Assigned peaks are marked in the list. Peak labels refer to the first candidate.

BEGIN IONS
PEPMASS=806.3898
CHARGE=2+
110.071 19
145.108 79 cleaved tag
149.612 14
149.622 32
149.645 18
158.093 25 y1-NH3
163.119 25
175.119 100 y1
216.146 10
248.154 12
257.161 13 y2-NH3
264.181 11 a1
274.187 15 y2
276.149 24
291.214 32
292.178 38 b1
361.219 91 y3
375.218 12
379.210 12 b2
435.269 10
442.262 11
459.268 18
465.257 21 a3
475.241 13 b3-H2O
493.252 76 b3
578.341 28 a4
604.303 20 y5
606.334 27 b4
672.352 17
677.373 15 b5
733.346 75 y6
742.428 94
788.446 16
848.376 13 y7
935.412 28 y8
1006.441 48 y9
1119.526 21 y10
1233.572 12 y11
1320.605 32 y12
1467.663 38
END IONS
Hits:
  (+144.10)-FSNLASDEQDSVR (99%)
Chemical formula: C64[13C]3H106N19[15N]O26
Backbone bonds with an ion: 11 of 12
Protein match: Serine/threonine-protein phosphatase 2A 65 kDa regulatory subunit A alpha isoform (Ppp2r1a, Q76MZ3)
Neutral mass: 1610.765 Da
Order not fixed by the main ion series: Q9-D10

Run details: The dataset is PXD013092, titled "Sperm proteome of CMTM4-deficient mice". The sample comes from Mus musculus. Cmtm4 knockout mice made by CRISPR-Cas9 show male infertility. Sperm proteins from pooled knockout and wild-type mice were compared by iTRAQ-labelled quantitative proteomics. Sample details: material: sperm; itraq mix: Cmtm4 knockout and wild type. Digestion: trypsin. Mass spectrometer: Q Exactive.